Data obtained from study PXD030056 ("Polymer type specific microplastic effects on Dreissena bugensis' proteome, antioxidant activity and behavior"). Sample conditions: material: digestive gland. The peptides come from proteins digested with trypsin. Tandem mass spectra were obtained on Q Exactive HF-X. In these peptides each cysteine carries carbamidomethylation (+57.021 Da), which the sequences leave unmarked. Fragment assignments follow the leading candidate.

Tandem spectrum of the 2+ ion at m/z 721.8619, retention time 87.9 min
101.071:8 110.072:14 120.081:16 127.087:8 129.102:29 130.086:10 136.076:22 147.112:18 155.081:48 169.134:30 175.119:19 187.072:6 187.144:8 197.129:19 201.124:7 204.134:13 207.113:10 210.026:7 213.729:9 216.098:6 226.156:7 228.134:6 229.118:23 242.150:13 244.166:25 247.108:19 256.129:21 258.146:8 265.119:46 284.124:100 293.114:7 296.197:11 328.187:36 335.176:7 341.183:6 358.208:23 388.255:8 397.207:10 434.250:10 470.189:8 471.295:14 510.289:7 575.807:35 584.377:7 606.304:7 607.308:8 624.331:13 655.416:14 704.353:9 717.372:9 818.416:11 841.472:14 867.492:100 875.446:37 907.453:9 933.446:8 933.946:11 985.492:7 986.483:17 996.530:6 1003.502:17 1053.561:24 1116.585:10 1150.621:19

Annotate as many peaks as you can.
mz,ion
867.492,y8
284.124,internal PGE
265.119,a2
575.807,y11^2
129.102,y1-H2O
244.166,y2
1053.561,y10
358.208,y3
136.076,imm Y
1150.621,y11
147.112,y1
471.295,y4
655.416,y6
624.331,internal PDALLN
130.086,y1-NH3
434.250,y8^2
397.207,internal PDAL
584.377,y5
510.289,internal PDALL
293.114,b2
226.156,y2-H2O
341.183,y3-NH3
996.530,y9

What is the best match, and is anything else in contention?
EYPGEPDALLNPK
Reliability: very strong, 99%
Probable second peptide in the scan: LDVLQGTAEEIQK, 2+, precursor 722.39. Ions: b2 229.118, b3 328.187, y3 388.255, y8 875.446, y9 1003.502, y10 1116.585